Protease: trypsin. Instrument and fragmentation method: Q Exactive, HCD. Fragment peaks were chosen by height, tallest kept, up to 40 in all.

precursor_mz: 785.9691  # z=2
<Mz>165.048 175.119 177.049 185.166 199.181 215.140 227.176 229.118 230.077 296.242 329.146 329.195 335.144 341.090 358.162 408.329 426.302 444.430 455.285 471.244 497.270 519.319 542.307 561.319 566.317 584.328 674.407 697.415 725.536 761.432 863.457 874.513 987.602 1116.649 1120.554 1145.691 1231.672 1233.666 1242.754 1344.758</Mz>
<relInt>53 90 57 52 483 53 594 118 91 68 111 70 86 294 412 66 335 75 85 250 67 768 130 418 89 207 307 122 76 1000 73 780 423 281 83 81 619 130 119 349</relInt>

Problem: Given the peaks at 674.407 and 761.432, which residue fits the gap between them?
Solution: Between the peaks lies a gap of 87.025, matching serine (S), for which the residue mass is 87.032.

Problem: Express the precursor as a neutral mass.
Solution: Neutral mass = 2 × (m/z − 1.00728) = 1569.924 Da.

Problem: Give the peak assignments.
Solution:
175.12 y1
561.32 y5
674.41 y6
761.43 y7
874.51 y8
987.60 y9
1116.65 y10
1231.67 y11
1344.76 y12
227.18 b2
455.29 b4
584.33 b5
697.42 b6
566.32 b5-H2O
199.18 a2
229.12 int(LD)
358.16 int(LDE)
471.24 int(LLDE)

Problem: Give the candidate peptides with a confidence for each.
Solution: LLLDELLSLGVVMR (0.99)